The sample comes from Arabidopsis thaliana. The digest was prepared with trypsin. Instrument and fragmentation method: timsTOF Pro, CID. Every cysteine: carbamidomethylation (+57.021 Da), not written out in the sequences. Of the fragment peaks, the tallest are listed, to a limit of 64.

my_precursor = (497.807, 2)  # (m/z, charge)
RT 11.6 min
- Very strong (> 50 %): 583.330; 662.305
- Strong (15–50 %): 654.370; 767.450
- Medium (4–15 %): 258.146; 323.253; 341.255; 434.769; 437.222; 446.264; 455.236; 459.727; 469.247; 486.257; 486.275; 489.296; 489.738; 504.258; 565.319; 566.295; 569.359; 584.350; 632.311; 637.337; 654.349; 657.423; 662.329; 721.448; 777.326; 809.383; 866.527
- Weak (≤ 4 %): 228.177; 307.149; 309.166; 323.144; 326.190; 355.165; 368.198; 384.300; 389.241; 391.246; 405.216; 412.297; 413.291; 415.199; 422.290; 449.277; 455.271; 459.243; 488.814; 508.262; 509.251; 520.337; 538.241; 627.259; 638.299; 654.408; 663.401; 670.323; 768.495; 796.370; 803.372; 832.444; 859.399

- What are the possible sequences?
  KVLAPPNQK [0.99]

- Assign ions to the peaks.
  - b2+, 228.18
- y2-NH3+, 258.15
- b3-H2O+, 323.25
- b3+, 341.26
- a4+, 384.30
- b4+, 412.30
- internal PPNQ, 437.22
- y4-NH3+, 469.25
- y4+, 486.28
- prec-H2O++, 488.81
- prec-NH3++, 489.30
- y5-NH3+, 566.30
- y5+, 583.33
- y6-NH3+, 637.34
- y6+, 654.35
- y7+, 767.45
- y8+, 866.53

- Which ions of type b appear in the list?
  b2, b3 and b4.

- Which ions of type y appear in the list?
  y4, y5, y6, y7 and y8.

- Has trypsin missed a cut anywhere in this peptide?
  Yes, 1: after K1.